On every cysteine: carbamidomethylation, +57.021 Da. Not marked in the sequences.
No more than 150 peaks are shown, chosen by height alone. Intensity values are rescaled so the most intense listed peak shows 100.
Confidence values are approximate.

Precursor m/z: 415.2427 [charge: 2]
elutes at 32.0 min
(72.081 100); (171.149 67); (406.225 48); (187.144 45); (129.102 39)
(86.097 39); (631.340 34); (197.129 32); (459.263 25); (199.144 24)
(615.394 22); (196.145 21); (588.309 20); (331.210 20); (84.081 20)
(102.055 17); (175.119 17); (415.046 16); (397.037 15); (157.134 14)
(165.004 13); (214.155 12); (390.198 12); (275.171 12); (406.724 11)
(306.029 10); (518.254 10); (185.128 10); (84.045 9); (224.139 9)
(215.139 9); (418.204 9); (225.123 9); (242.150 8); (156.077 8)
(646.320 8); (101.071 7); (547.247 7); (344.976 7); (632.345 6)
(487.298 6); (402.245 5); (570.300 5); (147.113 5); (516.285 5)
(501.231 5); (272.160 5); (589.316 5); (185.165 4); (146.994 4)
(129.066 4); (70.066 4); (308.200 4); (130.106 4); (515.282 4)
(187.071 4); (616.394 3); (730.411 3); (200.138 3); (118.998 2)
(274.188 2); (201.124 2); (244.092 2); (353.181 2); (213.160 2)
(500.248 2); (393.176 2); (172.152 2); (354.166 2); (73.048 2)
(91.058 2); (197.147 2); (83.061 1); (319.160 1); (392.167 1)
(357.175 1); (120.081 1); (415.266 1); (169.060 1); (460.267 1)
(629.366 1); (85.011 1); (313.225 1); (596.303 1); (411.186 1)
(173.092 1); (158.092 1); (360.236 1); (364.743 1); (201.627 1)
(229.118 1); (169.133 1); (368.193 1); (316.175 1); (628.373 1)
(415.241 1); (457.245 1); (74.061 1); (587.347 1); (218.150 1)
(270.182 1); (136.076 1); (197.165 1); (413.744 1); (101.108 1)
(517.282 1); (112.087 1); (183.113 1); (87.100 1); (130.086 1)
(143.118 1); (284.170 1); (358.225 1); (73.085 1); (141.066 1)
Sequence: VVIQDGAK
Confidence in the match: high
Mods: none | Elemental formula: C36H64N10O12 | Precursor mass error: +0.4 ppm | Explained intensity: 43% | Bonds covered: 7 of 7 | Source protein: Dienelactone hydrolase domain-containing protein (PA1166, Q9I4H1) | Protein positions: 212-219 | Taxon: Pseudomonas aeruginosa | Measured neutral mass: 828.471 Da | Stretches of unproven order: none
Matched peaks: 72.081 [Imm-V] | 73.085 [Imm-V iso1] | 84.045 [Imm-Q-NH3] | 84.081 [Imm-K-NH3] | 86.097 [Imm-L/I] | 87.100 [Imm-L/I iso1] | 101.071 [Imm-Q] | 101.108 [Imm-K] | 129.102 [y1-H2O] | 130.086 [y1-NH3] | 130.106 [y1-H2O iso1] | 147.113 [y1] | 171.149 [a2] | 172.152 [a2 iso1] | 199.144 [b2] | 200.138 [y2-H2O] | 201.124 [y2-NH3] | 218.150 [y2] | 244.092 [int DGA] | 275.171 [y3] | 316.175 [y6++] | 357.175 [int IQD] | 390.198 [y4] | 415.241 [parent++] | 500.248 [y5-H2O] | 501.231 [y5-NH3] | 518.254 [y5] | 631.340 [y6] | 632.345 [y6 iso1] | 730.411 [y7]

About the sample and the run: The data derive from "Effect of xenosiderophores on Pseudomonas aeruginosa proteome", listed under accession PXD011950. The analysed material came from Pseudomonas aeruginosa PAO1. Experimental condition: strain: PAO1; material: cell lysate; medium: iron-starvation medium. Proteins were subjected to digestion with trypsin. The data come from Q Exactive.